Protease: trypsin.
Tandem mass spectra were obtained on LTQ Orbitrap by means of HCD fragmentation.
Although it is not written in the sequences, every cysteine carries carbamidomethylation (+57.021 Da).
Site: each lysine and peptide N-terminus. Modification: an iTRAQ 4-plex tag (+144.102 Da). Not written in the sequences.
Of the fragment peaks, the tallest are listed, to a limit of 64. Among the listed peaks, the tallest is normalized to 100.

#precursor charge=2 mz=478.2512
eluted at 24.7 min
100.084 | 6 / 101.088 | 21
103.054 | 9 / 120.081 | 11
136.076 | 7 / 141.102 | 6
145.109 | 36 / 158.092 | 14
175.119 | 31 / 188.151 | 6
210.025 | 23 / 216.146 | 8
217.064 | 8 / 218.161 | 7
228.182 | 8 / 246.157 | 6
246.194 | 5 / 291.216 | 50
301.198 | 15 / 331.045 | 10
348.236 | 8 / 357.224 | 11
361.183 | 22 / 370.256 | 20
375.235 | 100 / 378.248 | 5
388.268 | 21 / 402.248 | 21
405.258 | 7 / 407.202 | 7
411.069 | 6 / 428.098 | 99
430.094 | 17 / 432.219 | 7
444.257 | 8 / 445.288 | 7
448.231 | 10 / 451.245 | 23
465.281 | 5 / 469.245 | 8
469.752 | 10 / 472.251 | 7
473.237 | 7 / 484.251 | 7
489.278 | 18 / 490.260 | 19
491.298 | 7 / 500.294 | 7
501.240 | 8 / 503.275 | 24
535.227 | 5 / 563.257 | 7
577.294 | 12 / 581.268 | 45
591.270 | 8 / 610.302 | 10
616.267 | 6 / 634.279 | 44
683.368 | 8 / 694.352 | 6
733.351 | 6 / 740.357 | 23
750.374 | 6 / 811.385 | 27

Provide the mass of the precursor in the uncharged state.
Subtract 1.00728 from the m/z and multiply the result by 2: 954.488 Da.

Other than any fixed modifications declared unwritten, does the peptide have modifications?
No.

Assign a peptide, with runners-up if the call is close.
AYSDLSR
P(correct): 0.99

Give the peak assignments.
mz,ion
375.24,y3+
581.27,b4+
145.11,whole tag
175.12,y1+
740.36,y6+
490.26,y4+
158.09,y1-NH3+
577.29,y5+
357.22,y3-H2O+
448.23,b3-H2O+
216.15,b1+
469.25,parent-H2O++
136.08,imm(Y)
473.24,y4-NH3+
563.26,b4-H2O+
472.25,y4-H2O+
694.35,b5+
188.15,a1+

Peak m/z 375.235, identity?
At m/z 375.235: y3+, corresponding to the last 3 residues (LSR), charge 1+.

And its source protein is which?
Serum amyloid P-component (APCS, P02743), residues 58 to 64.

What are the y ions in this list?
y1, y3, y4, y5 and y6.

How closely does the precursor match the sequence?
Against the calculated m/z of 478.2519, the error is -1.5 ppm.